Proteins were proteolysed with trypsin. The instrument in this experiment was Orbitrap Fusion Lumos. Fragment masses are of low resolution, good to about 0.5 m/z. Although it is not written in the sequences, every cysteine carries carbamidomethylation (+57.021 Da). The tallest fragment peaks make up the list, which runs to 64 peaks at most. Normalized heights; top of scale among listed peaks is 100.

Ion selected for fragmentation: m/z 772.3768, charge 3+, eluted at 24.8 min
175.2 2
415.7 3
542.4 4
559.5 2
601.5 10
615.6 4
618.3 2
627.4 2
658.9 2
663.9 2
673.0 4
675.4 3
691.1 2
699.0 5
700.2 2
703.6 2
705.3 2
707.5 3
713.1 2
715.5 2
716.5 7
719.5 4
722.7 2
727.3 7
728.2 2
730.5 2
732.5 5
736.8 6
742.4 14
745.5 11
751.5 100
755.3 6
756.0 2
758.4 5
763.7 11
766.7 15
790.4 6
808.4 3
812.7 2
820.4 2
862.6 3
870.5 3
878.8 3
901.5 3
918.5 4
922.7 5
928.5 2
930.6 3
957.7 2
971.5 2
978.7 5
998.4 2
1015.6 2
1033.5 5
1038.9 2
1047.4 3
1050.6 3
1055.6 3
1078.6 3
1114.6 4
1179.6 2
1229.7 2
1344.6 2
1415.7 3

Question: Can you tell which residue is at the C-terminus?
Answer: Arginine, R.

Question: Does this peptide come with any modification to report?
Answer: Yes, namely oxidation on M1.

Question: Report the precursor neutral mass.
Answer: 2314.109 Da, obtained as 3 × (m/z − 1.00728).

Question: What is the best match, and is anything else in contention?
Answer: M[Oxidation]GHLTATDRDANADRDALLSR (confidence 0.99)

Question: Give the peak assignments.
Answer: y1 175.2, y5 559.5, y11^2+ 601.5, b6 627.4, prec-18^3+ 766.7, y8-17 928.5, b10 1114.6

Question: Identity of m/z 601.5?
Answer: The identity of the m/z 601.5 peak is y11^2+: the last 11 residues (ANADRDALLSR), charge 2+.